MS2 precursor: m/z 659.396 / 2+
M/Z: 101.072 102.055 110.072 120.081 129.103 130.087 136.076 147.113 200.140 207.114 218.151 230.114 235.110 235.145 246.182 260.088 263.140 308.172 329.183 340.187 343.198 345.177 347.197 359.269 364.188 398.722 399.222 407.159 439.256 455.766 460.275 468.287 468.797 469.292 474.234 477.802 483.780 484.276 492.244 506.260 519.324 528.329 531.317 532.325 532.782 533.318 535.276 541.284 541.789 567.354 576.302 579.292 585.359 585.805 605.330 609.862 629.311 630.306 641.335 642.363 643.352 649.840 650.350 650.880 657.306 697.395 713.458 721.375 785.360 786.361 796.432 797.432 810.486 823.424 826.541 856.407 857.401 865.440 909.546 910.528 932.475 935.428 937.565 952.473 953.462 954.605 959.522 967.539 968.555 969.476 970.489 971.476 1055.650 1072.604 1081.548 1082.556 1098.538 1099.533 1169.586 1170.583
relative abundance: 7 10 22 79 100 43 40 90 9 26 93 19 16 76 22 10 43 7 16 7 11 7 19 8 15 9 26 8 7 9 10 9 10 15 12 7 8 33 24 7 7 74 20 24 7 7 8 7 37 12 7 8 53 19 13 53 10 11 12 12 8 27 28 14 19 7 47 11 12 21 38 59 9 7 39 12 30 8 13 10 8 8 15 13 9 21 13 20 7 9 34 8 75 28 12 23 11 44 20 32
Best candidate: VYTQLKPEIVK
Assignment confidence: 99%
Monoisotopic mass: 1316.7704 Da | Share of listed intensity explained: 46% | Bond coverage: 9 of 10 | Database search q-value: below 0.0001 | Organism: Nitratidesulfovibrio vulgaris | Neutral mass: 1316.777 Da
Annotated peaks: 147.113 = y1 | 246.182 = y2 | 359.269 = y3 | 585.359 = y5 | 713.458 = y6 | 826.541 = y7 | 954.605 = y8 | 477.802 = y8++ | 1055.650 = y9 | 528.329 = y9++ | 609.862 = y10++ | 263.140 = b2 | 364.188 = b3 | 492.244 = b4 | 605.330 = b5 | 959.522 = b8 | 1072.604 = b9 | 129.103 = y1-H2O | 130.087 = y1-NH3 | 567.354 = y5-H2O | 937.565 = y8-NH3 | 468.797 = y8-H2O++ | 469.292 = y8-NH3++ | 519.324 = y9-H2O++ | 474.234 = b4-H2O | 235.145 = a2 | 650.880 = parent-NH3++ | 340.187 = int(PEI) | 343.198 = int(TQL) | 439.256 = int(PEIV) | 506.260 = int(YTQL) | 101.072 = imm. Q | 102.055 = imm. E | 136.076 = imm. Y

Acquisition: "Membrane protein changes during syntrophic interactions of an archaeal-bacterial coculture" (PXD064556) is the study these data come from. Species listed for the study: Nitratidesulfovibrio vulgaris str. Hildenborough and Methanococcus maripaludis S2. Conditions of this sample: material: whole cells; medium: CCMA medium, anaerobic, 37 °C; time: stationary phase. The protease here was trypsin. Fragmentation: HCD; instrument: Orbitrap Exploris 480.